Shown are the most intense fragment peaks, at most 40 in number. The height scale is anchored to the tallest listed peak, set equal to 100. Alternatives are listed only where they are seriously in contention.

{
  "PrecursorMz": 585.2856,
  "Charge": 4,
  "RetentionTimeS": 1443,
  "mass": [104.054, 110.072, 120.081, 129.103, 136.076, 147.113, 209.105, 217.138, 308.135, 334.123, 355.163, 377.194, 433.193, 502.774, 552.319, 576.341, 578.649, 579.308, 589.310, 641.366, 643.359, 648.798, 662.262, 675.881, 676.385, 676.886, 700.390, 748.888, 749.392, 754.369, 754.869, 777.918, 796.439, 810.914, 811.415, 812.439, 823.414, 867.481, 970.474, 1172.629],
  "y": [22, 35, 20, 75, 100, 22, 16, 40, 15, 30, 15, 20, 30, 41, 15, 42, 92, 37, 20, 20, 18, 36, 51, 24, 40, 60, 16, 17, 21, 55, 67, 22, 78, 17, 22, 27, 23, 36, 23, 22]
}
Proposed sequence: M[+15.9949]WVNDYNNLPAHAPFGGYKK
Certainty: very strong, 99%
Mods: oxidation on M1; Molecular formula: C108H152N28O29S; Precursor error: +5.6 ppm; Matched intensity: 48%; Cleavages seen: 11 of 19; Source protein: Aldehyde dehydrogenase B (DEACI_0771, A0A8S0WW96); Taxon: Acididesulfobacillus acetoxydans; Precursor neutral mass: 2337.113 Da
Annotation:
147.113 → y1
552.319 → y5
796.439 → y7
867.481 → y8
502.774 → y9^2
1172.629 → y11
643.359 → y12^2
700.390 → y13^2
334.123 → b2
433.193 → b3
662.262 → b5
129.103 → y1-H2O
748.888 → y14-NH3^2
377.194 → internal-PAHA
104.054 → imm M
110.072 → imm H
120.081 → imm F
136.076 → imm Y
749.392 → y14-NH3^2+i

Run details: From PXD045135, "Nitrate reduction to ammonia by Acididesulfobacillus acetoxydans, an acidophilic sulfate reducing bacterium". Biological source: Acididesulfobacillus acetoxydans. Sample details: strain: DSM 29876; material: cells; medium: anoxic basal medium with glycerol and yeast extract; time: mid-exponential phase; treatment: sulfate as electron acceptor (20 mM sulfate). The proteins had been digested by trypsin. Spectra from Orbitrap Exploris 480, fragmentation method HCD.